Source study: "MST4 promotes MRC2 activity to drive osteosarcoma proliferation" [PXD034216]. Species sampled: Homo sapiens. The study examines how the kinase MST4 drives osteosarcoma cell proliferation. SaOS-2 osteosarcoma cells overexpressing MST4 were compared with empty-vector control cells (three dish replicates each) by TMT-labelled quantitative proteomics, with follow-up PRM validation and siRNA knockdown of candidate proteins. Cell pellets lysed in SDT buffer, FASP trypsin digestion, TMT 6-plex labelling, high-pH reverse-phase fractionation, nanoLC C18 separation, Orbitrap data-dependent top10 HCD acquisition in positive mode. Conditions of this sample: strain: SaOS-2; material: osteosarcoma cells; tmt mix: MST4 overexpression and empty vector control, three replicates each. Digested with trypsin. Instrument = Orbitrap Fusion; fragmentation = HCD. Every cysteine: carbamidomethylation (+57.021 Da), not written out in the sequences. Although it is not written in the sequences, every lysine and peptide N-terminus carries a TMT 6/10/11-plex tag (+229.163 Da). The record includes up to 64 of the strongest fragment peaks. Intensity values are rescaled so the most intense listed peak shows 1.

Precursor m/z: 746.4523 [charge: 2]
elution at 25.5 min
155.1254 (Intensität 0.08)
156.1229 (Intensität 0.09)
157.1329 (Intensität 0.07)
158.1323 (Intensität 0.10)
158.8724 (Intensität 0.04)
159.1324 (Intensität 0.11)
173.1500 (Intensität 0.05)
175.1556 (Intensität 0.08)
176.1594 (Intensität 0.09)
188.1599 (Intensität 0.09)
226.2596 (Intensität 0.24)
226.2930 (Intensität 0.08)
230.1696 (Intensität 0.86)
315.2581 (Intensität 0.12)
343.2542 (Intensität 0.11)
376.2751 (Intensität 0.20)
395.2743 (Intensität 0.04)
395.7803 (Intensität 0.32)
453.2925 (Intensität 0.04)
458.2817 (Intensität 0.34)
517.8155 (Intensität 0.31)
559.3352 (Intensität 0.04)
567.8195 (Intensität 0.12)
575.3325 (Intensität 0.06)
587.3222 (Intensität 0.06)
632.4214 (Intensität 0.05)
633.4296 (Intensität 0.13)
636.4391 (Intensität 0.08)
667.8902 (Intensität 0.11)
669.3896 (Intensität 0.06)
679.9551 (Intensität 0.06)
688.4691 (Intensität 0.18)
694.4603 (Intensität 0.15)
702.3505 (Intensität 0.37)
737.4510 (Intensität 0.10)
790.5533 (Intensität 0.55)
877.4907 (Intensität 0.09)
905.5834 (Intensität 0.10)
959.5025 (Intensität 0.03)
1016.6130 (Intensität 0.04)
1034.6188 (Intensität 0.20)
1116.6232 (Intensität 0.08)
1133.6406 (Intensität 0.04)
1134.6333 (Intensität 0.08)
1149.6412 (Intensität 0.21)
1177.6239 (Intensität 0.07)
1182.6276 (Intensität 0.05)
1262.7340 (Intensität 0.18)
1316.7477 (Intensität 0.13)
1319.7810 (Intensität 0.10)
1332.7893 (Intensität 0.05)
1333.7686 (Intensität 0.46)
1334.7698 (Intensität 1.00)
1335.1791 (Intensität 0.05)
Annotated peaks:
230.17,whole tag
315.26,a1
343.25,b1
376.28,y1
453.29,y4^2
458.28,b2
517.82,y5^2
559.34,a3
575.33,y6^2
587.32,b3
702.35,b4
737.45,precursor-18^2
790.55,y3
905.58,y4
1016.61,y5-18
1034.62,y5
1116.62,b6
1149.64,y6
Shortlist:
- IDEDGKK (confidence 80%)
- LDEDGKK (confidence 15%)
Leucine and isoleucine cannot be told apart here.
Observed mass: 1490.890 Da